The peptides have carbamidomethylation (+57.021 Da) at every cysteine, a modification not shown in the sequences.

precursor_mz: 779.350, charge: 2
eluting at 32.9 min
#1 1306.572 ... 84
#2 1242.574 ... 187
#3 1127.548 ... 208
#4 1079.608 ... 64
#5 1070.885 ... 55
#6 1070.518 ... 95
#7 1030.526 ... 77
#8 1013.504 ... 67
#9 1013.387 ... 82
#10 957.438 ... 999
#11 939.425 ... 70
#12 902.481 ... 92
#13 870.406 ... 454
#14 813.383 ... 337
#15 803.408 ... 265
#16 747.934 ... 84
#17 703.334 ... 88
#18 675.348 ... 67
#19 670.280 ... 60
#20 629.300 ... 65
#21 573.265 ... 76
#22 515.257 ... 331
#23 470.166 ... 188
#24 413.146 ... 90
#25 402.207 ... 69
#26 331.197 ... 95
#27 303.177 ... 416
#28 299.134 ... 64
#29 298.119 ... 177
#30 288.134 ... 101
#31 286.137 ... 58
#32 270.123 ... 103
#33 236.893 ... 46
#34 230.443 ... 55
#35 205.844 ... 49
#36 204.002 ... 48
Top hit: EWDGLSGPSNPDQR, probability 0.99
Chemical formula: C65H96N20O25
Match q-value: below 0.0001
Protein match: AAA+ ATPase domain-containing protein (CTHT_0001250, G0RZ07)
Location: 921-934
Neutral mass: 1556.685 Da
What each peak is: 286.137: internal-DGL | 288.134: a2 | 298.119: b2-H2O | 299.134: internal-PSN | 303.177: y2 | 413.146: b3-H2O | 470.166: b4-H2O | 515.257: y4 | 629.300: y5 | 670.280: b6-H2O | 813.383: y7 | 870.406: y8 | 939.425: y9-H2O | 957.438: y9 | 1070.518: y10 | 1127.548: y11 | 1242.574: y12

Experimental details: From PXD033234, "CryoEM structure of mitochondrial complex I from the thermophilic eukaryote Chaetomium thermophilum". Biological source: Thermochaetoides thermophila. Sample details: material: purified mitochondrial complex I. Peptides were produced with trypsin as the protease. The instrument in this experiment was Orbitrap Fusion Lumos; ions were fragmented by HCD.